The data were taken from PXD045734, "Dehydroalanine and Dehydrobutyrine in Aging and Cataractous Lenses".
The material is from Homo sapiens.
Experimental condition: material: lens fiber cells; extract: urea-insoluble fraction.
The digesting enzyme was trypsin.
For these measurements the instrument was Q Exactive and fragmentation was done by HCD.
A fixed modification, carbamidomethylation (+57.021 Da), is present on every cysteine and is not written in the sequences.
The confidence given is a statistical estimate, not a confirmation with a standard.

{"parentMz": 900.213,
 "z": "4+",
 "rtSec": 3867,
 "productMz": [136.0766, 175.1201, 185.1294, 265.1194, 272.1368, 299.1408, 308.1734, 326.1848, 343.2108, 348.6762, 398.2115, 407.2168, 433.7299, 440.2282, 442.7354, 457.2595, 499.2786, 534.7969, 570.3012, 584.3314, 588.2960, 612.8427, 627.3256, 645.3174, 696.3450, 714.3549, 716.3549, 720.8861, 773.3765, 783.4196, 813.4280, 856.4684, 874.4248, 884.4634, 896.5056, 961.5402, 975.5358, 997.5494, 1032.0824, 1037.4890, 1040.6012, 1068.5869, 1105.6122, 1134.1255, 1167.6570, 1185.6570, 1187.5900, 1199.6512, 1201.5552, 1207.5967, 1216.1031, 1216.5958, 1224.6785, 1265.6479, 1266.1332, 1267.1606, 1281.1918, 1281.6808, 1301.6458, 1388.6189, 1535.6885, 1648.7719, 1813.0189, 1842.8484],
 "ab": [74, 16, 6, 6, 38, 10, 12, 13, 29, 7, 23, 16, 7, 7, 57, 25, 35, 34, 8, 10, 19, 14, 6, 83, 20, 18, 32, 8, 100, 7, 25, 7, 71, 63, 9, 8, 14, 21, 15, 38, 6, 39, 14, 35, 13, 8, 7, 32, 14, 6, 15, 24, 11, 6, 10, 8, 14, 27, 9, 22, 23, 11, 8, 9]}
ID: RN(deam)GQLGSVALAVGFSLALGHLFGMYYTGAGMNPAR
Chance of being right: 98%
PTMs: deamidation on N2 | Theoretical neutral mass: 3596.8021 Da | Matched intensity: 90% | Protein: Lens fiber major intrinsic protein (MIP, P30301)
Fragment matches:
* 175.12 = y1
* 343.21 = y3
* 457.26 = y4
* 588.30 = y5
* 645.32 = y6
* 716.35 = y7
* 773.38 = y8
* 874.42 = y9
* 1037.49 = y10
* 1388.62 = y13
* 1535.69 = y14
* 1648.77 = y15
* 1842.85 = y17
* 1187.59 = y22^2
* 1216.10 = y23^2
* 272.14 = b2
* 570.30 = b5
* 627.33 = b6
* 714.35 = b7
* 813.43 = b8
* 407.22 = b8^2
* 884.46 = b9
* 442.74 = b9^2
* 997.55 = b10
* 499.28 = b10^2
* 1068.59 = b11
* 534.80 = b11^2
* 1167.66 = b12
* 584.33 = b12^2
* 1224.68 = b13
* 612.84 = b13^2
* 1813.02 = b19
* 975.54 = b20^2
* 1032.08 = b21^2
* 1105.61 = b22^2
* 1134.13 = b23^2
* 1199.65 = b24^2
* 326.18 = y3-17
* 440.23 = y4-17
* 696.35 = b7-18
* 348.68 = b7-18^2
* 398.21 = b8-18^2
* 433.73 = b9-18^2
* 720.89 = b15-18^2
* 856.47 = a9
* 185.13 = int(AL)
* 265.12 = int(YT)
* 308.17 = int(LGH)
* 136.08 = Imm-Y
* 1216.60 = y23^2 iso1